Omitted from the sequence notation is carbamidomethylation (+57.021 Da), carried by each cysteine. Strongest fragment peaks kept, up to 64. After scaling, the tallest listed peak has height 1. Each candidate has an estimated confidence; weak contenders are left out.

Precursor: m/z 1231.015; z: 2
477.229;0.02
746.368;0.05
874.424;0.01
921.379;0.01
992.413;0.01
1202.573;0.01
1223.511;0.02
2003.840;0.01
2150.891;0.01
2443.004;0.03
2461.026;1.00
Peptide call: FYFNGEYAGFDEM[Oxidation]QPTAESGGK
Certainty: fairly confident
Mods: oxidation on M13
Formula: C110H149N25O38S
Intensity explained: 94%
Protein: Phosphoserine phosphatase (Psph, Q99LS3)
Position in protein: 137-158
Observed mass: 2460.015 Da
Order not shown by the fragments: F1-Y2, N4-Y7, G9-M13, P15-A17, E18-K22
Identified fragments:
477.229;0.02 (y5)
746.368;0.05 (y8)
874.424;0.01 (y9)
921.379;0.01 (b7)
992.413;0.01 (b8)
1202.573;0.01 (unassigned)
1223.511;0.02 (unassigned)
2003.840;0.01 (y19)
2150.891;0.01 (y20)
2443.004;0.03 (unassigned)
2461.026;1.00 (p)

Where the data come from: The sample is from Mus musculus. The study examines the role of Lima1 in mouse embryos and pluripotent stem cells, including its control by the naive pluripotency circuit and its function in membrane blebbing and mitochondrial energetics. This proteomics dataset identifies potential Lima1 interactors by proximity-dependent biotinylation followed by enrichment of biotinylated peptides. The digest was prepared with trypsin. Instrument = timsTOF Pro. The software merged each recognised isotope cluster into one peak at charge 1.